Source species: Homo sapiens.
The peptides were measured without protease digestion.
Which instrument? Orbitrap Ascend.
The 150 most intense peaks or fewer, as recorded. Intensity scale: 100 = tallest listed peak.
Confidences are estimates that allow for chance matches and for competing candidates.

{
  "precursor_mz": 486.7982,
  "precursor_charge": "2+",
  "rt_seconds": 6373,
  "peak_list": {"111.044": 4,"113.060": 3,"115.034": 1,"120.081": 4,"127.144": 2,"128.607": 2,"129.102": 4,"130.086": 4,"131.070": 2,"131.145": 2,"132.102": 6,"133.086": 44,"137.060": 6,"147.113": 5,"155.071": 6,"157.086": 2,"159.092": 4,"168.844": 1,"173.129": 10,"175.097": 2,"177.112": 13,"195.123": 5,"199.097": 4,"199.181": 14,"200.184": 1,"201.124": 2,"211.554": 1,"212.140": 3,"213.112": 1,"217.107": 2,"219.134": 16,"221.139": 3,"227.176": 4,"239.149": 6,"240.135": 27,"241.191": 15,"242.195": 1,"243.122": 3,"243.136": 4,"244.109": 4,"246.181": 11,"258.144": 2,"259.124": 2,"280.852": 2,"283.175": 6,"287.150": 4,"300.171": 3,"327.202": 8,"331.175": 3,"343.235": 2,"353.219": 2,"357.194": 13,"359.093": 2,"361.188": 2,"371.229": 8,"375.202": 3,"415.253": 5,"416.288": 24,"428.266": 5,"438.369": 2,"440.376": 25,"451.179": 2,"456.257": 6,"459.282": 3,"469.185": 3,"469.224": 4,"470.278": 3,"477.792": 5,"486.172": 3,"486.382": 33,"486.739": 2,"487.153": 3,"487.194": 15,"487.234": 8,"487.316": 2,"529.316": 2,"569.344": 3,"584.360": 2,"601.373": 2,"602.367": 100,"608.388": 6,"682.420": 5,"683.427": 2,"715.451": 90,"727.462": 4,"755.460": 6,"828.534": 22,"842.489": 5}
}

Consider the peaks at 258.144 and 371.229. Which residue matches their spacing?
The step is 113.085; leucine or isoleucine (L/I) has residue mass 113.084 and matches it.

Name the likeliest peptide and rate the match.
GSLLWGLVK
Chance of being right: 0.99

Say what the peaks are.
129.102 y1-H2O+, 130.086 y1-NH3+, 147.113 y1+, 159.092 imm W, 173.129 int(SL-CO), 199.181 int(LL-CO), 200.184 int(LL-CO) 13C, 201.124 int(SL), 227.176 int(LL), 240.135 b3-H2O+, 244.109 int(WG), 246.181 y2+, 258.144 b3+, 300.171 int(LW), 343.235 a4+, 353.219 b4-H2O+, 357.194 int(LWG), 371.229 b4+, 416.288 y4+, 470.278 int(LLWG), 477.792 prec-H2O++, 602.367 y5+, 715.451 y6+, 828.534 y7+

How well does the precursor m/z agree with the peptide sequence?
Error in ppm: +1.5 (calculated m/z 486.7975).

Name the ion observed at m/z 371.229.
The peak at m/z 371.229 belongs to b4+, i.e. the first 4 residues (GSLL), charge 1+.

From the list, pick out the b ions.
b3 and b4.